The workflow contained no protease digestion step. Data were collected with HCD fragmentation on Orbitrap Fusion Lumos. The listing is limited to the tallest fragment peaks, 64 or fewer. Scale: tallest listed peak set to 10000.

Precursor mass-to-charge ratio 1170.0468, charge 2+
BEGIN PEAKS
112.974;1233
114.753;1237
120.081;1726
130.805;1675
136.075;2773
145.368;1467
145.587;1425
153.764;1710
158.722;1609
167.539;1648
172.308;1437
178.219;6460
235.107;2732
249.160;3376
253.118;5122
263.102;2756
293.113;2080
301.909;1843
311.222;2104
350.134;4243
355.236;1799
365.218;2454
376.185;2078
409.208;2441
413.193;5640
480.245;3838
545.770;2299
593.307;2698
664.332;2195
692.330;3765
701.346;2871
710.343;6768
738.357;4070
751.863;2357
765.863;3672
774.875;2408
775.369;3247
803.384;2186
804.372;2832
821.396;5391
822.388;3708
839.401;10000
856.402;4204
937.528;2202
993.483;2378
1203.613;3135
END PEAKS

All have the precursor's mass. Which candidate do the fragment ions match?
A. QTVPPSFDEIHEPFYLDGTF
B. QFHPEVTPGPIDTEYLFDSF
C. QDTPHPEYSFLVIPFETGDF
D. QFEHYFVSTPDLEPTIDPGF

Result: B, QFHPEVTPGPIDTEYLFDSF.

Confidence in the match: 99%
Peak identities: 120.081 (F immonium), 136.075 (Y immonium), 235.107 (y2-18), 253.118 (y2), 263.102 (internal FD), 293.113 (internal EY), 350.134 (y3-18), 365.218 (internal PGPI), 376.185 (internal LFD), 413.193 (b3), 480.245 (internal PGPID), 545.770 (b10^2+), 593.307 (b11-18^2+), 701.346 (b13-18^2+), 710.343 (b13^2+), 738.357 (b6), 765.863 (b14-18^2+), 774.875 (b14^2+), 821.396 (b7-18), 822.388 (b7-17), 839.401 (b7), 856.402 (b15^2+), 993.483 (b9), 1203.613 (b11)